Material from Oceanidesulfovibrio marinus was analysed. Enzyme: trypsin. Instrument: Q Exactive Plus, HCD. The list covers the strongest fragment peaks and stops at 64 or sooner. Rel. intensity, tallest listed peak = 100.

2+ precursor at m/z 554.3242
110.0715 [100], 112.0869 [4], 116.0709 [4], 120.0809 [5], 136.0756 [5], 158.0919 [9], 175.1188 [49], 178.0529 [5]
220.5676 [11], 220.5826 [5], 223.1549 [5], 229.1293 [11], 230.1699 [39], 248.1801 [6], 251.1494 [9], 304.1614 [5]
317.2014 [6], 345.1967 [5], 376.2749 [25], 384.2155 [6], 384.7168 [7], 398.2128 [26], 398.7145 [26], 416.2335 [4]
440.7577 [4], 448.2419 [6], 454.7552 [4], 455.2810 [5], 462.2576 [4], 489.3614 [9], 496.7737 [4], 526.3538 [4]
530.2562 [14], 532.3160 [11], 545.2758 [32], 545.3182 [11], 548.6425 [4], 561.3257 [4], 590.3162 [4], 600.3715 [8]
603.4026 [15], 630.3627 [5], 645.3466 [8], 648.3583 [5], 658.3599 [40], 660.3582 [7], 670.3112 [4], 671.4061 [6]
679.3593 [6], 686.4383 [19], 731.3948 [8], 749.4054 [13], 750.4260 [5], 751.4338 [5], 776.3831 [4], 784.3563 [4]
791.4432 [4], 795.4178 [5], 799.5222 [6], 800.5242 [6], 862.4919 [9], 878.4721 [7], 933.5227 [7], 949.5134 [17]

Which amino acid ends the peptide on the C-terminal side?
Arginine (R).

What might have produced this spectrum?
(tmt)-SMISTLAR [99%]

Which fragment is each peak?
175.12 → y1
230.17 → intact tag
749.41 → b5
229.13 → y2-NH3
545.32 → prec-H2O^2+
862.49 → b6
158.09 → y1-NH3
731.39 → b5-H2O
933.52 → b7
317.20 → b1
448.24 → b2
648.36 → b4
112.09 → imm R-NH3
791.44 → y7
561.33 → b3

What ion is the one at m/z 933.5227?
The signal at m/z 933.5227 corresponds to b7, namely the first 7 residues (SMISTLA), charge 1+.

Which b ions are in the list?
b1, b2, b3, b4, b5, b6 and b7.